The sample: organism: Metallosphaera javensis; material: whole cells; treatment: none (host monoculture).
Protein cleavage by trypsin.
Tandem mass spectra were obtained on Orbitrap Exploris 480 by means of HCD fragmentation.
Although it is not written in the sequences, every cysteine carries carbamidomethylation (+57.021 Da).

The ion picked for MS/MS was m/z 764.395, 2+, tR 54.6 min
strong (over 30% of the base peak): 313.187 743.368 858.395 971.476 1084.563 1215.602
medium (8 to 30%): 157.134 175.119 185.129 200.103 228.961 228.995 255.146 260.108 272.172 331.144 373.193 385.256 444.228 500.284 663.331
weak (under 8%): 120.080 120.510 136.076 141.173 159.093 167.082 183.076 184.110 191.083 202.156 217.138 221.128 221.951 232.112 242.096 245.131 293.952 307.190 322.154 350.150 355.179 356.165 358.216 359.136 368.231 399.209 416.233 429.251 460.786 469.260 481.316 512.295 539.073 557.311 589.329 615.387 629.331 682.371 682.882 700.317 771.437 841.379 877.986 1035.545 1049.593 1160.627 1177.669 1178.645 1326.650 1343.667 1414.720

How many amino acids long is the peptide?
Number of residues: 13.

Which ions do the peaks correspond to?
157.134 (a_2), 175.119 (y_1), 185.129 (b_2), 200.103 (int(AQ)), 217.138 (int(MI-CO)), 232.112 (int(QM-CO)), 245.131 (int(MI)), 255.146 (y_2-NH3), 260.108 (int(QM)), 272.172 (y_2), 313.187 (b_3), 331.144 (int(AQM)), 358.216 (int(MIL)), 368.231 (y_3-NH3), 373.193 (int(QMI)), 385.256 (y_3), 416.233 (a_4), 444.228 (b_4), 500.284 (y_4), 557.311 (b_5), 629.331 (y_5), 663.331 (y_11-H2O++), 743.368 (y_6), 858.395 (y_7), 971.476 (y_8), 1084.563 (y_9), 1215.602 (y_10), 1326.650 (y_11-NH3), 1343.667 (y_11)

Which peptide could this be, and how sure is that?
1. LAQMILDNEDLPR (prob. 99%)

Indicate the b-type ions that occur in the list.
b2, b3, b4 and b5.

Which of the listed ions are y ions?
y1, y2, y3, y4, y5, y6, y7, y8, y9, y10 and y11.

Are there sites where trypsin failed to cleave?
Missed cleavages: none.

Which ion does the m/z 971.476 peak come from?
Assignment for m/z 971.476: y_8, i.e. the last 8 residues (LDNEDLPR), charge 1+.